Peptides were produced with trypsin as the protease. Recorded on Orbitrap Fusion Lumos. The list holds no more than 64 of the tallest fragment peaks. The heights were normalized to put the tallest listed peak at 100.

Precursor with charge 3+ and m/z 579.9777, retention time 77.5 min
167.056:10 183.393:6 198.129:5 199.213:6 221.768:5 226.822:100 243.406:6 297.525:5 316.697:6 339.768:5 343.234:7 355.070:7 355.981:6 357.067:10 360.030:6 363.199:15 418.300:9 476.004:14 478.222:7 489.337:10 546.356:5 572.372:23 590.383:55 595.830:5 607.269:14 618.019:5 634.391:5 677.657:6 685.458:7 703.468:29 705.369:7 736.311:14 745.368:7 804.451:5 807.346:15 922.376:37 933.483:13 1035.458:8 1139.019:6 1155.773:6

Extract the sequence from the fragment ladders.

Precursor record: m/z 579.9777 | charge 3+ | neutral mass 1736.911 Da.

With water plus a proton (19.018) as the starting point, the y ladder from the C-terminus reads:
y? 363.199: +344.181 = a gap of unknown composition
y? 478.222: +115.023 = D
y? 607.269: +129.047 = E
y? 736.311: +129.042 = E
y? 807.346: +71.035 = A
y? 922.376: +115.030 = D
y? 1035.458: +113.082 = L/I
The whole peptide (MH+) lies 702.46 above the last y ion, matching a gap of unknown composition

Take a proton (1.007) as the start and read the b series from the N-terminus:
b1 418.300: +417.293 = L/I with the terminal +304.21
b2 489.337: +71.037 = A
b3 590.383: +101.046 = T
b4 703.468: +113.085 = L/I

So far the sequence reads (tmtpro)-LATLLDAEED<gap 344.181>, with masses in place of the unread parts. Any L could be I.

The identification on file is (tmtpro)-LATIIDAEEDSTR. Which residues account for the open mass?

344.181 Da is STR, whose residues add up to 344.181.
Its calculated mass is 1736.912 Da, and the precursor gives 1736.911.

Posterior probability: 0.99
Peak annotations: 363.20: y3, 418.30: b1, 478.22: y4, 489.34: b2, 572.37: b3-H2O, 590.38: b3, 607.27: y5, 685.46: b4-H2O, 703.47: b4, 736.31: y6, 807.35: y7, 922.38: y8, 1035.46: y9